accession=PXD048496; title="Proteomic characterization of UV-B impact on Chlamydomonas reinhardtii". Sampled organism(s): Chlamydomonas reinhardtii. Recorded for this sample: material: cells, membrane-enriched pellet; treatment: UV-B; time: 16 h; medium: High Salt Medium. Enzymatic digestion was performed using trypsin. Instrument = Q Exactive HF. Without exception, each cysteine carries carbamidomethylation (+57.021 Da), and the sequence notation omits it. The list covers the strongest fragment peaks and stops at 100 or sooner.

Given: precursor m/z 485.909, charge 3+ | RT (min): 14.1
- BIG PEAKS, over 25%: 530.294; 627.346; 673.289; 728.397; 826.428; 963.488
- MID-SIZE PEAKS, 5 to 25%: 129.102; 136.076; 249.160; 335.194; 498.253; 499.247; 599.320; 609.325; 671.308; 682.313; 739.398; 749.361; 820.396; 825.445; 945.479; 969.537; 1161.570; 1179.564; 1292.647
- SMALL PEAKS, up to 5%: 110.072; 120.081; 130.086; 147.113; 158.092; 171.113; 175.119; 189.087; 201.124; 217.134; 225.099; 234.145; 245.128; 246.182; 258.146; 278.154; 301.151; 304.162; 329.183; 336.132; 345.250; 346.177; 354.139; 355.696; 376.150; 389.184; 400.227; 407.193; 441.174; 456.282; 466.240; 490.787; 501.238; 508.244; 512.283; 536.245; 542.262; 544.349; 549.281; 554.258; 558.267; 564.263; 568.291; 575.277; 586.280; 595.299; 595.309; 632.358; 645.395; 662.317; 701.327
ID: YLSEHSLQYTSK (confident)
Chemical formula: C65H98N16O22
Intensity explained: 34%
Bond coverage: 9 of 11
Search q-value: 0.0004
Protein match: T-complex protein 1 subunit eta (CHLRE_01g026550v5, A0A2K3E6E9)
Protein positions: 424-435
Annotated peaks: 147.113 (y1), 234.145 (y2), 335.194 (y3), 498.253 (y4), 739.398 (y6), 826.428 (y7), 963.488 (y8), 1179.564 (y10), 1292.647 (y11), 129.102 (y1-18), 130.086 (y1-17), 945.479 (y8-18), 346.177 (b3-18), 249.160 (a2), 329.183 (SLQ internal), 336.132 (SEH-18 internal), 354.139 (SEH internal), 441.174 (SEHS internal), 466.240 (HSLQ internal), 110.072 (Imm-H), 136.076 (Imm-Y)
Likely co-fragmented peptide: TREGNDLYTEMK, 3+, precursor 486.23. Ions: 278.154 (y2), 407.193 (y3), 508.244 (y4), 558.267 (b5), 671.308 (y5), 673.289 (b6)